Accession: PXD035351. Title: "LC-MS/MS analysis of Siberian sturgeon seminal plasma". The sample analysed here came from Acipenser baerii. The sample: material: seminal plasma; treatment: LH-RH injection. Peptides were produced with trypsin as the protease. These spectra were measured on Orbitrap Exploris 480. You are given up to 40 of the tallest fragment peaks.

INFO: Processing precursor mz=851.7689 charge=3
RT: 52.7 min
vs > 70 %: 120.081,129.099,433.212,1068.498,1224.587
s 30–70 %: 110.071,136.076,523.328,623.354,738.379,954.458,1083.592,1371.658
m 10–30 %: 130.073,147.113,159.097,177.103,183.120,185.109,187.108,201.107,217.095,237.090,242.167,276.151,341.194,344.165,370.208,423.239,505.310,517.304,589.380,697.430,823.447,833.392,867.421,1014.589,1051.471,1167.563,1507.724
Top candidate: LKQIDVSNGQVFGVNSEDSIFTR (confidence 0.99)
PTMs: none
Formula: C111H177N31O38
Monoisotopic mass: 2552.2871 Da
Error: -0.9 ppm
Bond coverage: 12 of 22
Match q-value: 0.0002
Order not fixed by the main ion series: L1-I4, D5-V6, S7-Q10, S19-I20, F21-R23
Annotated peaks: [(423.239, "y3"), (623.354, "y5"), (738.379, "y6"), (867.421, "y7"), (954.458, "y8"), (1068.498, "y9"), (1167.563, "y10"), (1224.587, "y11"), (1371.658, "y12"), (242.167, "b4++"), (697.430, "b6"), (1083.592, "b10"), (130.073, "y2-NH3++"), (1051.471, "y9-NH3"), (187.108, "VS internal"), (120.081, "immonium F")]